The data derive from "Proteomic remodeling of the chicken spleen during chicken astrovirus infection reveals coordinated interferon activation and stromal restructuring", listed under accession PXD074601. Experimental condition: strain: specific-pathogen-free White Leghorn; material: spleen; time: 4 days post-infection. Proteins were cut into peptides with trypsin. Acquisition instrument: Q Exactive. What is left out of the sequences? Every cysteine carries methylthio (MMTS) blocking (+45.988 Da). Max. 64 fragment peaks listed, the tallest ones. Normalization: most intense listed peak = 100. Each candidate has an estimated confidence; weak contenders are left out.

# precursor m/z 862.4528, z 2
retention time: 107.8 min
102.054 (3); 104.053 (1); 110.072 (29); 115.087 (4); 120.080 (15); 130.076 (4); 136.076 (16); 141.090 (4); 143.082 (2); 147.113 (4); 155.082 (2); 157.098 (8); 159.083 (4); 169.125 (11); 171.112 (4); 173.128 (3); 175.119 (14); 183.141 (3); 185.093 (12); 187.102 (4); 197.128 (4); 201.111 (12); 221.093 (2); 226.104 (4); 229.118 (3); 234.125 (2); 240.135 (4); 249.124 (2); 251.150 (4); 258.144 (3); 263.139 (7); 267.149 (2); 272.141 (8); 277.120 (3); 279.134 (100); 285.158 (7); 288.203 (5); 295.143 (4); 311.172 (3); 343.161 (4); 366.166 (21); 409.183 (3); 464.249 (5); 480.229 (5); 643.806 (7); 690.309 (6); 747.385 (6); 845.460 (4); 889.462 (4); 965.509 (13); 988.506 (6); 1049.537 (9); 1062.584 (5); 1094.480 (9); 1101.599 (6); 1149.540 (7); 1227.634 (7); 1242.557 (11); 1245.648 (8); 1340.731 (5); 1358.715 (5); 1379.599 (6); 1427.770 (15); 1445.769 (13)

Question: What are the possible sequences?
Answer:
- LGNPVPSHSVLGSISPY (99%)

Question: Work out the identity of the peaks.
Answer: y2+ (279.134) | imm(H) (110.072) | y3+ (366.166) | imm(Y) (136.076) | b15-H2O+ (1427.770) | b15+ (1445.769) | internal-PS (185.093) | internal-PS-CO (157.098) | b13+ (1245.648) | b3+ (285.158) | b13-H2O+ (1227.634) | b11+ (1101.599) | b10+ (988.506) | b14-H2O+ (1340.731) | b5-NH3+ (464.249) | internal-PV (197.128) | internal-LGS-H2O (240.135) | b2+ (171.112) | b9+ (889.462) | internal-PSHS (409.183) | internal-NPV (311.172) | internal-LGS (258.144) | b3-H2O+ (267.149)

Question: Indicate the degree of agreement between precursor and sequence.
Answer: Calculated m/z 862.4543 implies an error of -1.8 ppm.

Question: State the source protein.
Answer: Xylulose kinase (XYLB, A0A8V1A9R9), residues 241 to 257.

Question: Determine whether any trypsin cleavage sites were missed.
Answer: Zero missed sites.